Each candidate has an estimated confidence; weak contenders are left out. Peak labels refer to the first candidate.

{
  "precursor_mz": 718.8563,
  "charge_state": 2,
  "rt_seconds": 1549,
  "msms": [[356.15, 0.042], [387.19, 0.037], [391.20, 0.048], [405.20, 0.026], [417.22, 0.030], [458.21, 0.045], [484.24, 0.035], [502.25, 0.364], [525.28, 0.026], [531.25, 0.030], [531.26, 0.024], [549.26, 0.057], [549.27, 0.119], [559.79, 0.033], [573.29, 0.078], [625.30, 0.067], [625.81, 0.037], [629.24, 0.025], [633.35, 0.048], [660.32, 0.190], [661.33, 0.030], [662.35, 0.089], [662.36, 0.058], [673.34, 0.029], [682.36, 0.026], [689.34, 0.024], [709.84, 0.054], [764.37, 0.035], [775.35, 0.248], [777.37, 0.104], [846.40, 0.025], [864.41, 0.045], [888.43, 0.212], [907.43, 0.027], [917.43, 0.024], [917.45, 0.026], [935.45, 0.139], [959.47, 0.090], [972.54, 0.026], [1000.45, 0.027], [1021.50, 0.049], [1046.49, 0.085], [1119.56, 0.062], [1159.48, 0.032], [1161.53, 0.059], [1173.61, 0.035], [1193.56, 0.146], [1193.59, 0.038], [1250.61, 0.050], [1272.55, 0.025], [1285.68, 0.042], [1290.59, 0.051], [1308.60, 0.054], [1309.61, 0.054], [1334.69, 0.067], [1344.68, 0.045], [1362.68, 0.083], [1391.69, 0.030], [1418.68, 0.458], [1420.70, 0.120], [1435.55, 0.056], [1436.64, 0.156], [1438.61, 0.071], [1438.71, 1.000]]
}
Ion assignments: y3 405.20, y4 502.25, y5 573.29, y6 660.32, y7 775.35, y8 888.43, y9 959.47, y10 1046.49, y11 1193.56, y12 1308.60, b3 391.20, b5 549.27, b6 662.35, b7 777.37, b8 864.41, b9 935.45, b11 1161.53, b12 1290.59, y3-18 387.19, y4-18 484.24, b5-18 531.26, b8-18 846.40, b9-18 917.43, b12-18 1272.55, precursor-18^2+ 709.84, internal PEE 356.15, y12 isotope 1309.61
Best match: KDFSAIDSAPEEK
Probability correct: 0.99
Alternatives: nothing close
Modifications: none
Elemental formula: C62H97N15O24
Theoretical neutral mass: 1435.6831 Da
Precursor error: +10.4 ppm
Matched intensity: 44%
Cleavages seen: 12 of 12
From protein: Elongation factor Tu (tuf, A0A3M7TJ53)
Residues: 45-57

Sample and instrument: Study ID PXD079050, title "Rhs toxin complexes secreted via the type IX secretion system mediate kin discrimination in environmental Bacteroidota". Biological source: Chryseobacterium nematophagum. The peptides result from digestion with trypsin. The spectra were recorded on timsTOF HT.